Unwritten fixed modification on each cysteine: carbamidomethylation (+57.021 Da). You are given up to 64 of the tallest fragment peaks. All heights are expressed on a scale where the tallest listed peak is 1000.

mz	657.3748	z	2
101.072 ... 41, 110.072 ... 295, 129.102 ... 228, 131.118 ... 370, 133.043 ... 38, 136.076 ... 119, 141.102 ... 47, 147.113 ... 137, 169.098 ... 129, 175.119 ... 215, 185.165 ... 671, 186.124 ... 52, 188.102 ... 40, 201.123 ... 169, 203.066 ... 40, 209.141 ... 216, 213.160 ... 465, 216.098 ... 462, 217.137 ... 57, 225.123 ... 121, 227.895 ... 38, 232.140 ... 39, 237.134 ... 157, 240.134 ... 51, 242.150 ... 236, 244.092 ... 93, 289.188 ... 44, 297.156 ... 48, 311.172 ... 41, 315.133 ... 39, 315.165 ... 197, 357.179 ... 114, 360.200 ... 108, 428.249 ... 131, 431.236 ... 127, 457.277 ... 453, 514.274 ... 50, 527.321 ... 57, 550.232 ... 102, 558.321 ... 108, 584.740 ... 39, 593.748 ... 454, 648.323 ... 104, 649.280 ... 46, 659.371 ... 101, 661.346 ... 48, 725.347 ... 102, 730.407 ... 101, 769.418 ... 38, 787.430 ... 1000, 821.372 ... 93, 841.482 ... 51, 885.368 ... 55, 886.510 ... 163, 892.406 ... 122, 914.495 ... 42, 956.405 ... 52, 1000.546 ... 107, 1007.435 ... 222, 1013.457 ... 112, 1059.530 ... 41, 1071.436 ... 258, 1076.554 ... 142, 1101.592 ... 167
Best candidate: IVTNVGATTPAAAK
ID confidence: secure
Bond coverage: 10 of 13
Protein: Glyoxylase family protein (MXAN_1718, Q1DBK4)
Residues: 6-19
Taxon: Myxococcus xanthus
Peaks accounted for: 787.430 y9 | 185.165 a2 | 213.160 b2 | 457.277 y5 | 129.102 y1-18 | 315.165 internal-VTN | 201.123 y2-17 | 1101.592 y12 | 886.510 y10 | 147.113 y1 | 428.249 b4 | 558.321 y6 | 1000.546 y11 | 730.407 y8 | 659.371 y7 | 527.321 b5 | 240.134 internal-PAA | 297.156 internal-VTN-18 | 289.188 y3 | 311.172 internal-PAAA | 769.418 y9-18

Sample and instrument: The sample analysed here came from Myxococcus xanthus DK 1622. Proteins were digested with trypsin. Note that the instrument was Q Exactive.